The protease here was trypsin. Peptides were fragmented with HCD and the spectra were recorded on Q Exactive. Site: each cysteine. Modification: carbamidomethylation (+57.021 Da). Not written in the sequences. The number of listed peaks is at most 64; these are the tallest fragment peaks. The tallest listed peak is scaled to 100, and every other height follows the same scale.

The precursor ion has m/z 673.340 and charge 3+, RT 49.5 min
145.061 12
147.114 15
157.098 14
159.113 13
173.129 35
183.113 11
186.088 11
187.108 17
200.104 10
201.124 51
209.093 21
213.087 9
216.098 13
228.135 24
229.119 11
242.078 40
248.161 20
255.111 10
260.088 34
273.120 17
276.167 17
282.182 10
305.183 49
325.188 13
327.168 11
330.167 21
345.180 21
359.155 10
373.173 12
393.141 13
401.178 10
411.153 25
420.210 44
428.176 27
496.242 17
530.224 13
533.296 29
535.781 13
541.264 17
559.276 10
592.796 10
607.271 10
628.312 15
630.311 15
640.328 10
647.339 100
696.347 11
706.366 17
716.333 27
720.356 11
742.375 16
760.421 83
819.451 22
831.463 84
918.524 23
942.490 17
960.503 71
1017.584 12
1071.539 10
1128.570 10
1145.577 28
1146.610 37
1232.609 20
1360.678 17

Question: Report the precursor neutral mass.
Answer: 2016.998 Da. Working: subtract the proton mass 1.00728 from the m/z, then multiply by 3.

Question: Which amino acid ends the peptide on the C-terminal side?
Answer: Lysine, K.

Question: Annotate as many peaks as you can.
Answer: y1+ +K = 147.11 | y2+ +T = 248.16 | y3+ +G = 305.18 | y4+ +D = 420.21 | y5+ +I = 533.30 | y6+ +N = 647.34 | y7+ +L = 760.42 | y8+ +A = 831.46 | y9+ +E = 960.50 | y11+ +GQ = 1145.58 | y12+ +S = 1232.61 | y14+ +GA = 1360.68 | b2+ +GS = 145.06 | b3+ +D = 260.09 | b4+ +I = 373.17 | b6+ +SV = 559.28 | y6-NH3+ = 630.31 | y9-H2O+ = 942.49 | y10-NH3+ = 1071.54 | y10-H2O++ = 535.78 | b3-H2O+ = 242.08 | b6-H2O+ = 541.26 | b7-H2O+ = 640.33 | a4+ = 345.18 | int. VG = 157.10 | int. SV-CO = 159.11 | int. IS-CO = 173.13 | int. IS-H2O = 183.11 | int. GQ = 186.09 | int. SV = 187.11 | int. IS = 201.12 | int. GAS = 216.10 | int. LN = 228.14 | int. DI = 229.12 | int. SGQ-H2O = 255.11 | int. SGQ = 273.12

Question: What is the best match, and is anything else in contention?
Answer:
- GSDISVVGASGQEALNIDGTK	0.99

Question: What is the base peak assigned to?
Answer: The peak at m/z 647.339 is the ion y6+, which here means the last 6 residues (NIDGTK), charge 1+.

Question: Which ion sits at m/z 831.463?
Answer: That peak, m/z 831.463, is y8+: the last 8 residues (ALNIDGTK), charge 1+.

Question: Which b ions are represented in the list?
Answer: b2, b3, b4 and b6.